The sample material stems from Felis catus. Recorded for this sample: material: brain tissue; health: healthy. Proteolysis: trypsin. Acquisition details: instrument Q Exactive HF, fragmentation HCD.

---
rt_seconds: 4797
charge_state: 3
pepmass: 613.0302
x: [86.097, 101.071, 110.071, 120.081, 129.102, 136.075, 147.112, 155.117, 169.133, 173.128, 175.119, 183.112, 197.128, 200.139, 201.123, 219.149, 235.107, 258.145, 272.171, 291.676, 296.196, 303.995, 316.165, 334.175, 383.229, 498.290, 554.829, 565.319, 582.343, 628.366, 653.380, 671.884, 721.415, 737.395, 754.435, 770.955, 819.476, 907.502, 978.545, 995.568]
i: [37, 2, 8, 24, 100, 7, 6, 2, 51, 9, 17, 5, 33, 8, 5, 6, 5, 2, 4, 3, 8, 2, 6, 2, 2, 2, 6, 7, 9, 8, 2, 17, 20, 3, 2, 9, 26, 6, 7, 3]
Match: AKPVVSFIAGLTAPPGRR
P(correct): 99%
Modified residues: none | Matched intensity: 68% | Backbone bonds with an ion: 10 of 17 | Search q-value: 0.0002 | Protein's organism: Felis catus | Order not shown by the fragments: A1-K2, S6-F7, A9-L11, P14-R17
Peak labels: 175.119: y(1), 582.343: y(5), 291.676: y(5)(2+), 653.380: y(6), 754.435: y(7), 995.568: y(10), 498.290: y(10)(2+), 554.829: y(11)(2+), 671.884: y(13)(2+), 721.415: y(14)(2+), 770.955: y(15)(2+), 819.476: y(16)(2+), 200.139: b(2), 628.366: b(13)(2+), 565.319: y(5)-NH3, 737.395: y(7)-NH3, 907.502: y(9)-NH3, 978.545: y(10)-NH3, 183.112: b(2)-NH3, 169.133: internal PV-CO, 197.128: internal PV, 235.107: internal SF, 296.196: internal PVV, 316.165: internal VSF-H2O, 334.175: internal VSF, 383.229: internal PVVS, 86.097: imm L/I, 120.081: imm F